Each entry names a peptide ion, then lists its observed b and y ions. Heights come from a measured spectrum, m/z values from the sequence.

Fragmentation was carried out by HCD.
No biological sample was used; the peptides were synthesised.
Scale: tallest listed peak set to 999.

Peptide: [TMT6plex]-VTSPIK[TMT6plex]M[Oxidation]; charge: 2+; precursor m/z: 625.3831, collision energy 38
329.2386 (999) b1
367.2276 (20) y4 2+
430.2863 (440) b2
517.3184 (669) b3
523.3112 (100) y2
542.8602 (819) b6 2+
614.3711 (20) b4
636.3952 (20) y3
727.4551 (190) b5
733.4479 (190) y4
820.4800 (90) y5
921.5276 (180) y6

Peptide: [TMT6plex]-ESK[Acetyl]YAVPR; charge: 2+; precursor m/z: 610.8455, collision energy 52
175.1190 (679) y1
272.1717 (729) y2
359.2128 (420) b1
371.2401 (80) y3
442.2773 (100) y4
446.2448 (270) b2
605.3406 (60) y5
616.3503 (999) b3
775.4461 (20) y6
779.4137 (450) b4
850.4508 (130) b5
862.4781 (90) y7

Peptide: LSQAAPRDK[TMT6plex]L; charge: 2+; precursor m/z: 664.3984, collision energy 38
329.1819 (90) b3
400.2191 (210) b4
429.2740 (280) y5 2+
464.7925 (70) y6 2+
471.2562 (70) b5
489.3598 (370) y2
500.3111 (60) y7 2+
564.3403 (160) y8 2+
598.8511 (80) b9 2+
604.3867 (140) y3
607.8564 (999) y9 2+
839.4370 (280) b8
857.5406 (100) y5
928.5778 (100) y6

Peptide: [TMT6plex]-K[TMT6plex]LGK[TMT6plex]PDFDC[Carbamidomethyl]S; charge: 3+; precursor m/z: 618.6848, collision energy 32
106.0499 (67) y1
266.0805 (400) y2
294.2177 (466) b1 2+
350.7597 (400) b2 2+
379.2704 (133) b3 2+
381.1075 (67) y3
557.8994 (999) b4 2+
587.4281 (133) b1
663.9393 (533) b6 2+
740.2556 (400) y6
794.9869 (400) b8 2+
1154.5349 (67) y8
1267.6190 (133) y9